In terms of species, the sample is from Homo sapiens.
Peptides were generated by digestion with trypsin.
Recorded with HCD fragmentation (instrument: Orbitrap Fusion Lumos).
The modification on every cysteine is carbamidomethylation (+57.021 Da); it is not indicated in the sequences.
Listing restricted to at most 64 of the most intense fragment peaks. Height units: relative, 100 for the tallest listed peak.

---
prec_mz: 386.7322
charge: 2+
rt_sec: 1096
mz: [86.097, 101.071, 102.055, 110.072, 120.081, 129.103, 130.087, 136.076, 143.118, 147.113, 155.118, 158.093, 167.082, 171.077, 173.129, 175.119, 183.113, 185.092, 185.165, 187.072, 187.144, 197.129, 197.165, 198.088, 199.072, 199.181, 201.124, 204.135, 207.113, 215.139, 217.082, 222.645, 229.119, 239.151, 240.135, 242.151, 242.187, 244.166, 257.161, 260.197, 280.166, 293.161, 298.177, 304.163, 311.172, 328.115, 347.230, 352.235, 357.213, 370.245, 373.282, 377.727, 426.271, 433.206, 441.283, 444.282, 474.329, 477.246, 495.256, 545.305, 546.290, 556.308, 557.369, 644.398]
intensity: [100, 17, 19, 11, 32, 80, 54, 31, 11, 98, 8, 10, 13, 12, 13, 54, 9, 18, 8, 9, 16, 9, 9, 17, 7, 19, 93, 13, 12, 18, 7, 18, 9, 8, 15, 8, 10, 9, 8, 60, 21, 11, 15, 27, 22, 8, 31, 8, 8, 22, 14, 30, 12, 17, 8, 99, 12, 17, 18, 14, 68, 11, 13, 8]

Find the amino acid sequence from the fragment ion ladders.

In neutral form, the 2+ precursor at m/z 386.7322 has a mass of 771.450 Da.

Series: y; read from: C-terminus; start: water plus a proton (19.018):
y1 147.113: +128.095 = K
y2 260.197: +113.084 = L/I
y3 347.230: +87.033 = S
y4 444.282: +97.052 = P
y5 557.369: +113.087 = L/I
y6 644.398: +87.029 = S
Subtracting the last y ion from MH+: 128.06 = Q

The match is QSLPSLK (calculated mass 771.449 Da). Note that the steps do not separate L from I.

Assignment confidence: 99%
Fragment ions: 86.097 L/I immonium; 444.282 y4; 147.113 y1; 201.124 SL internal; 129.103 y1-H2O; 260.197 y2; 130.087 y1-NH3; 347.230 y3; 377.727 p-H2O^2; 311.172 b3-H2O; 280.166 SLP-H2O internal; 185.092 PS internal; 495.256 b5-H2O; 222.645 y4^2; 198.088 b2-H2O; 101.071 a1; 298.177 SLP internal; 167.082 PS-H2O internal; 173.129 SL-CO internal; 557.369 y5; 426.271 y4-H2O; 242.187 y2-H2O; 183.113 SL-H2O internal; 644.398 y6; 199.072 b2-NH3